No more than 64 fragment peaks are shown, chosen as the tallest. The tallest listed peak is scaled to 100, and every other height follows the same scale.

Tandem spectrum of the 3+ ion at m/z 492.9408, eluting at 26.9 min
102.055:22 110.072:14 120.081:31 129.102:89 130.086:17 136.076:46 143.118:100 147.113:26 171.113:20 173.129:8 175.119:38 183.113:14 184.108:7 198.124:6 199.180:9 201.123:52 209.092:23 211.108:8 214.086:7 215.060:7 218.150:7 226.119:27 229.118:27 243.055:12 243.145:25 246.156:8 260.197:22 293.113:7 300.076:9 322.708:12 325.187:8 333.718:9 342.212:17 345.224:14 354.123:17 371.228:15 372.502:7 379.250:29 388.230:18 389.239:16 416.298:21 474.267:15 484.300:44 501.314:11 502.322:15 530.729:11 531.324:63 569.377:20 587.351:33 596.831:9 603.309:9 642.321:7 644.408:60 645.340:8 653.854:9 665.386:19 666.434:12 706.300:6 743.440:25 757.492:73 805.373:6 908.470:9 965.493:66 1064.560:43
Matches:
1) AVNKVGGGEYIELK (secure)
Modified residues: none
Elemental formula: C66H109N17O21
Theoretical neutral mass: 1475.7984 Da
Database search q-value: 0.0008
Observed mass: 1475.801 Da
Order taken from the database: A1-V2, G7-E9
Peaks accounted for: 102.055 imm E | 129.102 y1-H2O | 130.086 y1-NH3 | 136.076 imm Y | 143.118 a2 | 147.113 y1 | 171.113 b2 | 198.124 b4-H2O++ | 260.197 y2 | 342.212 int VNK | 371.228 y3-H2O | 389.239 y3 | 502.322 y4 | 596.831 y11++ | 645.340 y12-NH3++ | 653.854 y12++ | 665.386 y5 | 908.470 y8 | 965.493 y9 | 1064.560 y10

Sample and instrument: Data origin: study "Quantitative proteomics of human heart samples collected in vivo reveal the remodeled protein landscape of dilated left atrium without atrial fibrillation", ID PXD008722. The sample material stems from Homo sapiens. Recorded for this sample: material: right atrium biopsy; clinical group: mitral valve regurgitation; fraction: 7. The digestion used trypsin. These are HCD spectra acquired on Q Exactive.